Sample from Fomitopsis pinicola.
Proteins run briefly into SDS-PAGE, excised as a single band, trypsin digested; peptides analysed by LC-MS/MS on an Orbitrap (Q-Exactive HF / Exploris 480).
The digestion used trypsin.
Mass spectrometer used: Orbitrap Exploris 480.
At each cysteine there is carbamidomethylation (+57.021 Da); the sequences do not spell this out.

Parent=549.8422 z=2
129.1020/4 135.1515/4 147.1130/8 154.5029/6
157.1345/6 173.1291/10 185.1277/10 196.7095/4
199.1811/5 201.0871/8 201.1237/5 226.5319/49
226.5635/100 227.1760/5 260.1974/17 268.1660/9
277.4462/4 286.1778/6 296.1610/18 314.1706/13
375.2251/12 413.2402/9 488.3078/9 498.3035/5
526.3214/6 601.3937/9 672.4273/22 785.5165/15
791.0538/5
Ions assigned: y6 (672.4273) | b3-H2O (296.1610) | y2 (260.1974) | y7 (785.5165) | b3 (314.1706) | y3 (375.2251) | y5 (601.3937) | y4 (488.3078) | internal AILD (413.2402) | y1 (147.1130) | b2 (201.0871) | a3 (286.1778) | y1-H2O (129.1020)
Putative peptide: (+42.01)-ASLIAILDLK
Assignment confidence: confident
Mods: acetylation on the N-terminus | Calculated monoisotopic mass: 1097.6696 Da | Precursor mass error: +0.2 ppm | Matched intensity: 39%